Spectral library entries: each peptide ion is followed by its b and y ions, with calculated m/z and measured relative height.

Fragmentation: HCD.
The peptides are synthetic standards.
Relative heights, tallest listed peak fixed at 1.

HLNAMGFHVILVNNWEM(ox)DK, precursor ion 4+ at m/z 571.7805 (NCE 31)
147.1128:0.10 y1,
251.1503:0.24 b2,
262.1397:0.09 y2,
362.6522:0.05 y5++,
365.1932:0.04 b3,
409.1751:0.20 y3,
419.6736:0.01 y6++,
436.2303:0.06 b4,
454.7134:0.87 b8++,
504.2476:1.00 b9++,
505.2538:0.20 y12+++,
538.2177:0.52 y4,
560.7897:0.95 b10++,
567.2708:0.01 b5,
617.3317:0.66 b11++,
624.2922:0.07 b6,
666.8659:0.12 b12++,
723.8874:0.15 b13++,
771.3607:0.17 b7,
780.9088:0.06 b14++,
838.3400:0.08 y6,
908.4196:0.07 b8,
952.3829:0.05 y7,
1007.4880:0.05 b9,
1120.5720:0.05 b10

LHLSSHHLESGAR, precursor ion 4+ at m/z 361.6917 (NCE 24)
152.0924:0.03 y3++,
175.1190:0.10 y1,
195.6084:0.13 y4++,
246.1561:0.18 y2,
251.1503:0.32 b2,
303.1775:0.52 y3,
316.6718:0.02 y6++,
338.1823:0.04 b6++,
352.1858:0.49 b9+++,
360.8442:0.02 y10+++,
364.2343:0.06 b3,
381.1965:0.10 b10+++,
385.2012:0.09 y7++,
390.2096:1.00 y4,
398.5389:0.20 y11+++,
400.2036:0.02 b11+++,
406.7117:0.67 b7++,
444.2252:0.75 y12+++,
451.2664:0.02 b4,
453.7307:0.10 y8++,
463.2538:0.25 b8++,
497.2467:0.08 y9++,
519.2521:0.16 y5,
527.7751:0.27 b9++,
540.7627:0.23 y10++,
571.2911:0.02 b10++,
597.3047:0.06 y11++,
632.3362:0.06 y6,
675.3573:0.15 b6,
769.3951:0.03 y7

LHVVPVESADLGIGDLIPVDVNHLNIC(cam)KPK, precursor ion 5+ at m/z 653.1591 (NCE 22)
244.1656:0.01 y2,
251.1503:0.01 b2,
273.6736:0.02 b5++,
323.2078:0.01 b6++,
350.2187:0.02 b3,
387.7291:0.06 b7++,
408.2290:0.01 y10+++,
431.2451:0.04 b8++,
449.2871:0.09 b4,
466.7636:0.02 b9++,
511.9451:0.47 y13+++,
524.2771:0.09 b10++,
532.2912:0.01 y4,
546.3398:0.02 b5,
549.6398:0.02 y14+++,
580.8192:0.05 b11++,
609.3299:0.06 b12++,
611.8399:0.01 y10++,
644.6839:0.01 y17+++,
645.4083:0.05 b6,
665.8719:0.05 b13++,
669.3533:0.03 y11++,
682.3786:0.02 y18+++,
694.3826:0.01 b14++,
701.3857:0.05 y19+++,
718.8876:0.02 y12++,
739.0804:0.03 y20+++,
751.8961:0.14 b15++,
759.4182:0.02 y6,
767.4139:1.00 y13++,
774.4509:0.05 b7,
777.4227:0.02 y21+++,
797.4286:0.01 b23+++,
801.1018:0.01 y22+++,
808.4381:0.10 b16++,
823.9560:0.06 y14++,
830.1125:0.01 y23+++,
861.4828:0.01 b8,
864.9802:0.02 b17++,
873.1266:0.01 y24+++,
873.1376:0.01 b25+++,
880.4980:0.02 y15++,
932.5200:0.01 b9,
938.0115:0.01 y16++,
938.5004:0.02 y26+++,
966.5222:0.08 y17++,
1023.0643:0.01 y18++,
1047.5470:0.06 b10,
1051.5750:0.01 y19++,
1160.6310:0.01 b11,
1217.6525:0.02 b12,
1502.7849:0.01 b15

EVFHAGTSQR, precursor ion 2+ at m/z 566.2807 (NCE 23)
175.1190:0.07 y1,
229.1183:0.16 b2,
303.1775:0.02 y2,
376.1867:0.06 b3,
378.6910:0.61 y7++,
390.2096:0.05 y3,
452.2252:1.00 y8++,
491.2572:0.04 y4,
501.7594:0.16 y9++,
513.2456:0.27 b4,
548.2787:0.71 y5,
584.2827:0.35 b5,
619.3158:0.66 y6,
641.3042:0.05 b6,
742.3519:0.03 b7,
756.3748:0.31 y7,
903.4431:0.18 y8,
957.4424:0.02 b9

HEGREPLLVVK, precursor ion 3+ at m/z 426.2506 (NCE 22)
147.1128:0.27 y1,
240.6193:0.02 b4++,
246.1812:0.10 y2,
267.1088:0.07 b2,
305.1406:0.12 b5++,
334.7389:0.02 y6++,
345.2496:0.02 y3,
353.6670:0.01 b6++,
410.2090:0.06 b7++,
458.3337:0.02 y4,
466.7511:0.44 b8++,
505.8215:0.16 y9++,
516.2853:1.00 b9++,
565.8195:0.37 b10++,
570.3428:0.35 y10++,
668.4705:0.05 y6,
819.4108:0.01 b7,
932.4948:0.07 b8,
1031.5632:0.08 b9

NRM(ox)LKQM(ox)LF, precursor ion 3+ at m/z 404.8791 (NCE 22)
166.0863:0.85 y1,
271.1513:0.03 b2,
279.1703:0.03 y2,
394.2158:0.44 b6++,
418.1867:0.02 b3,
467.7335:1.00 b7++,
524.2755:0.85 b8++,
531.2708:0.18 b4,
659.3657:0.09 b5,
787.4243:0.01 b6

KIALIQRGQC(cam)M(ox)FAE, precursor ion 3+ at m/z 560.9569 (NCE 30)
148.0604:0.69 y1,
219.0975:0.31 y2,
242.1863:0.04 b2,
270.1994:0.01 b5++,
313.2234:0.03 b3,
334.2287:0.01 b6++,
366.1660:0.03 y3,
412.2793:0.03 b7++,
426.3075:0.08 b4,
440.7900:0.01 b8++,
504.8193:0.21 b9++,
584.8346:0.48 b10++,
658.3523:1.00 b11++,
731.8865:0.49 b12++,
767.4051:0.20 b13++,
823.5512:0.01 b7,
1008.6313:0.02 b9

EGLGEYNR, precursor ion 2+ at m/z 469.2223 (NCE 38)
175.1190:0.49 y1,
187.0713:0.30 b2,
289.1619:0.11 y2,
452.2252:0.54 y3,
581.2678:0.21 y4,
638.2892:1.00 y5,
751.3734:0.09 y6,
808.3948:0.12 y7